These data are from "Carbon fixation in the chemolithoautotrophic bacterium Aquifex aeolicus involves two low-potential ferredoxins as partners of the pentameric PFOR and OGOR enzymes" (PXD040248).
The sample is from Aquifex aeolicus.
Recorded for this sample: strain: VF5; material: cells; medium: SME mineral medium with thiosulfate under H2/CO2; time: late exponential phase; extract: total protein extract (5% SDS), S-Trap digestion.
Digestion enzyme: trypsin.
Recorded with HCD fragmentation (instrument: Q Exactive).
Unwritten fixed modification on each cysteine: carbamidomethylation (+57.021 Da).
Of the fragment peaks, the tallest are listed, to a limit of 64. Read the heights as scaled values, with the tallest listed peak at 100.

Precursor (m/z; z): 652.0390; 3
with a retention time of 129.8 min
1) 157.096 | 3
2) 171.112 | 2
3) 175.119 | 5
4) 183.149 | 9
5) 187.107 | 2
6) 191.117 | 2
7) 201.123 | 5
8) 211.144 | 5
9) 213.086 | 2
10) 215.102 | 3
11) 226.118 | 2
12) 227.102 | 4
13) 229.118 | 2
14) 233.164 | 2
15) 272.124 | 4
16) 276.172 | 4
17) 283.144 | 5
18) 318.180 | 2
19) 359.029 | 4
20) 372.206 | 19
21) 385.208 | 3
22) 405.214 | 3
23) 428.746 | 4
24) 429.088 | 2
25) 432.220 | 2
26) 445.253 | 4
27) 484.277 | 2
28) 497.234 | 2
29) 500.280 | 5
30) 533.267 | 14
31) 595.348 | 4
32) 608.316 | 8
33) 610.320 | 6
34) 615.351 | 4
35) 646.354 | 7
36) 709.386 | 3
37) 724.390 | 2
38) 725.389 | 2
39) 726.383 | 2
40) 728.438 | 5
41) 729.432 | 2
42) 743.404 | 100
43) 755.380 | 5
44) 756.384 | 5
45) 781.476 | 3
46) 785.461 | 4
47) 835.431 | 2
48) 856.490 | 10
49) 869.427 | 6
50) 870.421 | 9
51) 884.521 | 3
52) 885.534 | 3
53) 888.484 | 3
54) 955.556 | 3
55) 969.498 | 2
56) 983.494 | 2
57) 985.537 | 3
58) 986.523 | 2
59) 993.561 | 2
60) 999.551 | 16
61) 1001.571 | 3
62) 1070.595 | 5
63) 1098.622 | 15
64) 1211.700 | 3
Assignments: {"y1": 175.119, "y3": 432.220, "y4": 533.267, "y5": 646.354, "y6": 743.404, "y6^2": 372.206, "y7": 856.490, "y7^2": 428.746, "y8": 955.556, "y9": 1070.595, "b2": 276.172, "b3": 405.214, "b5": 615.351, "b6": 728.438, "b7": 785.461, "b8": 884.521, "b9": 999.551, "b9^2": 500.280, "b10": 1098.622, "b11": 1211.700, "y6-H2O": 725.389, "y6-NH3": 726.383, "internal GV": 157.096, "internal IG": 171.112, "internal PI-CO": 183.149, "internal VD-CO": 187.107, "internal PI": 211.144, "internal VD": 215.102, "internal EP": 227.102, "internal GVD": 272.124, "internal IGVD": 385.208, "internal PIIGVD": 595.348}
Best hit: FKEPIIGVDVLPITQER, probability 0.99
Modifications: none
Calculated monoisotopic mass: 1953.0935 Da
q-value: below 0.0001
Source protein: PNPLA domain-containing protein (aq_1386, O67393)
Taxon: Aquifex aeolicus
Residues whose order the peaks leave open: F1-K2, P4-I5, Q15-E16